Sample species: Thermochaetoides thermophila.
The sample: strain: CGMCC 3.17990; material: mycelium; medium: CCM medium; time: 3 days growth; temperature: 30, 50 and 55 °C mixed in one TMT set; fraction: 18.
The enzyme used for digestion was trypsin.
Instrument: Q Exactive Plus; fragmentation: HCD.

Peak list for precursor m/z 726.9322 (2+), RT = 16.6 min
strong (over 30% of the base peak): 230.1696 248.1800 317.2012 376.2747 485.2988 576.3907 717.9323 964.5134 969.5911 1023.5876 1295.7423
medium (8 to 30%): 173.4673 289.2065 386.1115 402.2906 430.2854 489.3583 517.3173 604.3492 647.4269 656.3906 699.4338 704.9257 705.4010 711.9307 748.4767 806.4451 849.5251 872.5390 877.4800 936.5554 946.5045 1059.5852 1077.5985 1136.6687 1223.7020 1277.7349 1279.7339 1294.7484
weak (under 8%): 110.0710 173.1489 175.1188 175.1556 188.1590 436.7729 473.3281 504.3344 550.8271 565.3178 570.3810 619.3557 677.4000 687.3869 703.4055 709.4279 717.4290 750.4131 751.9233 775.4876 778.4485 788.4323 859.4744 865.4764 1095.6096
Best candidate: (tmt)-SLSSTTASIK(tmt)
Estimated confidence: 90%
Other possibilities: none
Theoretical neutral mass: 1451.8601 Da
Error: -7.1 ppm
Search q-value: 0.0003
Protein: Uncharacterized protein (CTHT_0000170, G0RXS0)
Residues: 841-850
Peak assignments:
230.1696,intact tag
289.2065,a(1)
317.2012,b(1)
376.2747,y(1)
402.2906,a(2)
430.2854,b(2)
489.3583,y(2)
517.3173,b(3)
576.3907,y(3)
604.3492,b(4)
647.4269,y(4)
677.4000,a(5)
687.3869,b(5)-18
705.4010,b(5)
717.9323,prec-18^2
748.4767,y(5)
778.4485,a(6)
788.4323,b(6)-18
806.4451,b(6)
849.5251,y(6)
859.4744,b(7)-18
877.4800,b(7)
936.5554,y(7)
946.5045,b(8)-18
964.5134,b(8)
1023.5876,y(8)
1059.5852,b(9)-18
1077.5985,b(9)
1136.6687,y(9)